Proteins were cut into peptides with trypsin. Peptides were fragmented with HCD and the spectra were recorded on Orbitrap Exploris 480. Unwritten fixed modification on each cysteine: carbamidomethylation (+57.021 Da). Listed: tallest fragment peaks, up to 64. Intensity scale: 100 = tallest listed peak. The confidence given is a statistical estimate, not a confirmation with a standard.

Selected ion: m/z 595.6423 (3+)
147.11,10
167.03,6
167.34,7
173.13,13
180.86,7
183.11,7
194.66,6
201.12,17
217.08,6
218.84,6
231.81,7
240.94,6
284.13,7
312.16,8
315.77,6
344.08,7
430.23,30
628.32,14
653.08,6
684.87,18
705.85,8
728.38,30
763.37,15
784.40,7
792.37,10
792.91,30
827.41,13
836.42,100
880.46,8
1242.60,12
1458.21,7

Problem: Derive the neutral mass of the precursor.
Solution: Mass (neutral) 1783.905 Da, computed as (m/z − 1.00728) × 3.

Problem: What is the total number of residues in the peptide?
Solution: Number of residues: 17.

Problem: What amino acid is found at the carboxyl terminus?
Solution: Lysine, i.e. K.

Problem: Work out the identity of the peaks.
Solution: 147.11: y1, 173.13: a2, 183.11: b2-H2O, 201.12: b2, 217.08: internal SE, 284.13: internal PAD, 312.16: b3-H2O, 430.23: y4, 628.32: y12++, 684.87: y13++, 728.38: y14++, 792.37: y8, 792.91: y15++, 827.41: y16-H2O++, 836.42: y16++

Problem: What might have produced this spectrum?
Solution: ISESLVRHASTSSPADK (0.99)

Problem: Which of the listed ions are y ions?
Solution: y1, y4, y8, y12, y13, y14, y15 and y16.

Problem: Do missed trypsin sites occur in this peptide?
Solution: The sequence shows 1: after R7.